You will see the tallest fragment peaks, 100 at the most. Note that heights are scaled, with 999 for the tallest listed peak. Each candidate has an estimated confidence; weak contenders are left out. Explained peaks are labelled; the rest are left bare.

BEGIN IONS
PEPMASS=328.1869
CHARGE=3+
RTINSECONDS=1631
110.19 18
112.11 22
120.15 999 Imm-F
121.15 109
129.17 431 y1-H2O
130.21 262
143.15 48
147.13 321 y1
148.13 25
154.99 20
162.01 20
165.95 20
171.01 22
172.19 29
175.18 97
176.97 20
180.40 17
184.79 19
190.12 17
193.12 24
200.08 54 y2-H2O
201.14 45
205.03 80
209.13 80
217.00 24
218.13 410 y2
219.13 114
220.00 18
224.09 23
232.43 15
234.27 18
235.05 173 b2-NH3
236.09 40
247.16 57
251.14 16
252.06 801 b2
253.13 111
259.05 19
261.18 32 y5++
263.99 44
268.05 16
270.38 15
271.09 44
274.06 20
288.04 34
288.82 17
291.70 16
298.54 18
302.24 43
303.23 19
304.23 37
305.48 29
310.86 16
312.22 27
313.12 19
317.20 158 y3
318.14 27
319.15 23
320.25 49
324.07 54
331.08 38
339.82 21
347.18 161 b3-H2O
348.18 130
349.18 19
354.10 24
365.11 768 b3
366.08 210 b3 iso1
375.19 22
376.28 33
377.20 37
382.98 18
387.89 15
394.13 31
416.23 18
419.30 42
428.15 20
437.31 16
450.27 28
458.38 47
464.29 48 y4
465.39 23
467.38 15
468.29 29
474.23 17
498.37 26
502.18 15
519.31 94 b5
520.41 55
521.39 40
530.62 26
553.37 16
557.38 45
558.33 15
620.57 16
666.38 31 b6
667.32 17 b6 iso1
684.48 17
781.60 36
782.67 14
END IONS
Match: NHLPGFVAK
Confidence: 99%
Modified residues: none
Precursor mass error: -0.7 ppm
Bond coverage: 7 of 8

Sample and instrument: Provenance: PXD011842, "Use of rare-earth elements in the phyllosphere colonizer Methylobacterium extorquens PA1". The biological source of the sample is Methylorubrum extorquens PA1. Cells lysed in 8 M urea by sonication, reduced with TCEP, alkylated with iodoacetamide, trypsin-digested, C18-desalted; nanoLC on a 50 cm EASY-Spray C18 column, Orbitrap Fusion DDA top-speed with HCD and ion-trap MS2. Protein digestion was performed with trypsin. Acquired on Orbitrap Fusion with HCD. MS2 resolution: low (0.5 m/z tolerance).